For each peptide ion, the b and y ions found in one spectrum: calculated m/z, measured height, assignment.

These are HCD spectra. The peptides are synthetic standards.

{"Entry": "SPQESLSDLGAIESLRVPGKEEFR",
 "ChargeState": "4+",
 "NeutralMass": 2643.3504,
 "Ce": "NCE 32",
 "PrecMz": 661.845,
 "peak_mz": [175.119, 185.092, 226.119, 288.152, 313.151, 322.187, 354.687, 431.725, 439.914, 442.193, 451.230, 481.259, 482.928, 520.623, 529.225, 544.302, 559.309, 563.309, 580.273, 601.004, 615.851, 639.346, 642.309, 659.367, 668.357, 706.051, 708.367, 723.889, 729.341, 735.062, 765.389, 780.431, 815.949, 842.431, 844.460, 862.442, 901.002, 957.452, 958.515, 961.510, 1002.031, 1014.474, 1058.573, 1085.511, 1102.089],
 "relInt": [3, 5, 4, 1, 3, 12, 1, 5, 1, 9, 3, 1, 3, 10, 6, 3, 3, 6, 4, 2, 6, 1, 6, 43, 2, 1, 1, 100, 3, 1, 2, 51, 20, 1, 62, 6, 8, 2, 6, 1, 10, 6, 1, 5, 2],
 "label": ["y1", "b2", "y3++", "y7+++", "b3", "y2", "y5++", "y7++", "y11+++", "b4", "y3", "y8++", "y12+++", "y13+++", "b5", "y14+++", "y9++", "y15+++", "y4", "y16+++", "y10++", "y17+++", "b6", "y11++", "y18+++", "y19+++", "y5", "y12++", "b7", "y20+++", "y6", "y13++", "y14++", "b16++", "y15++", "y7", "y16++", "b9", "y17++", "y8", "y18++", "b10", "y19++", "b11", "y20++"]}

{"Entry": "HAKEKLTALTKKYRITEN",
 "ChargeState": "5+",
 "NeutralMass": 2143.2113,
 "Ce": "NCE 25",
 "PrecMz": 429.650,
 "peak_mz": [133.061, 209.103, 293.840, 297.672, 337.198, 354.214, 365.217, 404.737, 407.915, 440.256, 450.614, 466.241, 496.798, 547.322, 557.002, 576.822, 594.336, 611.369, 628.379, 671.393],
 "relInt": [59, 10, 3, 32, 6, 35, 2, 14, 2, 49, 18, 2, 100, 11, 3, 4, 5, 9, 5, 4],
 "label": ["y1", "b2", "b8+++", "b5++", "b3", "b6++", "b10+++", "b7++", "b11+++", "b8++", "b12+++", "b4", "b9++", "b10++", "b14+++", "y9++", "b5", "b11++", "b16+++", "b17+++"]}

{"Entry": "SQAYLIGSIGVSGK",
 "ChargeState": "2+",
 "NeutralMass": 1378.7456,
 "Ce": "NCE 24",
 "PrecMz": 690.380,
 "peak_mz": [147.113, 204.134, 216.098, 287.135, 291.166, 390.235, 447.256, 450.198, 465.785, 547.316, 560.340, 563.282, 582.835, 646.864, 647.372, 676.366, 704.394, 733.388, 817.478, 820.420, 930.562, 933.504, 990.525, 1089.594, 1093.625, 1164.662, 1176.626],
 "relInt": [1, 4, 60, 57, 18, 4, 15, 24, 1, 1, 6, 30, 1, 1, 14, 16, 100, 3, 66, 2, 43, 1, 1, 2, 30, 37, 1],
 "label": ["y1", "y2", "b2", "b3", "y3", "y4", "y5", "b4", "y10++", "y11++", "y6", "b5", "y12++", "y13++", "y7", "b6", "y8", "b7", "y9", "b8", "y10", "b9", "b10", "b11", "y11", "y12", "b12"]}

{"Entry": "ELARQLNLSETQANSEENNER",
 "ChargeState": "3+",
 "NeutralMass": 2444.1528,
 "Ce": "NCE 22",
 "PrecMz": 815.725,
 "peak_mz": [175.119, 243.134, 304.162, 413.233, 418.204, 439.186, 469.775, 470.272, 496.207, 513.291, 531.726, 532.247, 577.812, 595.755, 598.331, 628.336, 646.279, 661.290, 692.365, 711.415, 727.884, 754.316, 784.905, 790.333, 810.858, 825.458, 828.421, 877.365, 892.942, 938.542, 957.464, 991.408, 1025.574, 1062.445, 1154.616, 1190.503, 1255.664, 1291.551, 1383.723, 1420.594, 1454.760, 1507.625],
 "relInt": [14, 5, 10, 12, 10, 3, 19, 13, 12, 14, 15, 31, 28, 16, 6, 36, 25, 46, 45, 24, 92, 8, 19, 49, 5, 28, 29, 76, 6, 52, 6, 100, 20, 89, 39, 20, 17, 16, 12, 6, 3, 3],
 "label": ["y1", "b2", "y2", "b7++", "y3", "y7++", "b8++", "b4", "y8++", "b9++", "y9++", "y4", "b10++", "y10++", "b5", "b11++", "y11++", "y5", "b12++", "b6", "b13++", "y13++", "b14++", "y6", "y14++", "b7", "b15++", "y7", "b16++", "b8", "b17++", "y8", "b9", "y9", "b10", "y10", "b11", "y11", "b12", "y12", "b13", "y13"]}

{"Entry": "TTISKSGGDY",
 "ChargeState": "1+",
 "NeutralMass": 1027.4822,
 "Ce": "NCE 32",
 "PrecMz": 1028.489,
 "peak_mz": [203.103, 316.187, 403.219, 498.183, 531.314, 618.346, 626.278, 675.367, 713.310, 732.389, 826.394, 847.416, 927.442],
 "relInt": [40, 16, 49, 15, 24, 58, 89, 17, 100, 8, 35, 43, 5],
 "label": ["b2", "b3", "b4", "y5", "b5", "b6", "y6", "b7", "y7", "b8", "y8", "b9", "y9"]}

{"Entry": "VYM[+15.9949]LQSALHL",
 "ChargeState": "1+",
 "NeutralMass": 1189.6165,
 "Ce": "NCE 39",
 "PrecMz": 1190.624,
 "peak_mz": [263.139, 269.161, 410.174, 453.282, 523.258, 540.314, 668.373, 781.457],
 "relInt": [45, 100, 35, 7, 4, 8, 2, 3],
 "label": ["b2", "y2", "b3", "y4", "b4", "y5", "y6", "y7"]}

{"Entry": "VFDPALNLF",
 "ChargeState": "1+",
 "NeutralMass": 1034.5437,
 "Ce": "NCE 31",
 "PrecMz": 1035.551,
 "peak_mz": [247.144, 279.170, 362.171, 393.213, 459.224, 506.297, 530.261, 643.345, 674.387, 757.388, 870.472],
 "relInt": [19, 20, 82, 6, 25, 9, 90, 100, 81, 65, 47],
 "label": ["b2", "y2", "b3", "y3", "b4", "y4", "b5", "b6", "y6", "b7", "b8"]}

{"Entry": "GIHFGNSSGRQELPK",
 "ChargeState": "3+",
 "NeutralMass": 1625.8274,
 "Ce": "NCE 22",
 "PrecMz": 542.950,
 "peak_mz": [147.113, 171.113, 244.166, 308.172, 357.250, 455.240, 501.272, 507.249, 512.262, 558.294, 586.805, 635.800, 660.339, 692.342, 728.868, 740.868],
 "relInt": [4, 7, 22, 38, 5, 11, 2, 2, 3, 5, 50, 23, 100, 50, 38, 3],
 "label": ["y1", "b2", "y2", "b3", "y3", "b4", "y9++", "b10++", "b5", "y10++", "y11++", "b12++", "y12++", "b13++", "y13++", "b14++"]}

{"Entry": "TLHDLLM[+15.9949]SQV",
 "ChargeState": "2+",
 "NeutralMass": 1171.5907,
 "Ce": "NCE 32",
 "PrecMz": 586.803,
 "peak_mz": [118.086, 215.139, 246.145, 333.177, 347.200, 352.198, 420.718, 464.234, 467.225, 480.212, 528.263, 580.309, 693.393, 840.428, 927.460, 958.466, 1055.519],
 "relInt": [9, 7, 10, 4, 4, 17, 19, 7, 40, 2, 1, 69, 100, 48, 12, 2, 5],
 "label": ["y1", "b2", "y2", "y3", "b6++", "b3", "b7++", "b8++", "b4", "y4", "b9++", "b5", "b6", "b7", "b8", "y8", "b9"]}

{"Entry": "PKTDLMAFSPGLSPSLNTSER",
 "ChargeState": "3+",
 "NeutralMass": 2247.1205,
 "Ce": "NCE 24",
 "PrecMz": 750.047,
 "peak_mz": [175.119, 226.155, 327.203, 391.194, 442.230, 452.230, 452.733, 492.241, 495.746, 496.250, 552.288, 555.314, 573.287, 606.284, 629.325, 629.829, 672.841, 673.345, 686.354, 719.368, 721.871, 746.376, 757.391, 806.400, 903.453, 904.460, 929.474, 990.485, 991.492, 1160.591, 1257.643, 1258.650, 1345.682],
 "relInt": [8, 4, 5, 4, 6, 90, 40, 6, 37, 24, 4, 6, 10, 16, 83, 66, 25, 56, 19, 8, 4, 17, 12, 12, 100, 55, 15, 37, 51, 5, 9, 15, 16],
 "label": ["y1", "b2", "b3", "y3", "b4", "y8++", "b8++", "y4", "y9++", "b9++", "y10++", "b5", "b11++", "y5", "y12++", "b12++", "y13++", "b13++", "b6", "y6", "b14++", "y14++", "b7", "y7", "y8", "b8", "b18++", "y9", "b9", "y11", "y12", "b12", "b13"]}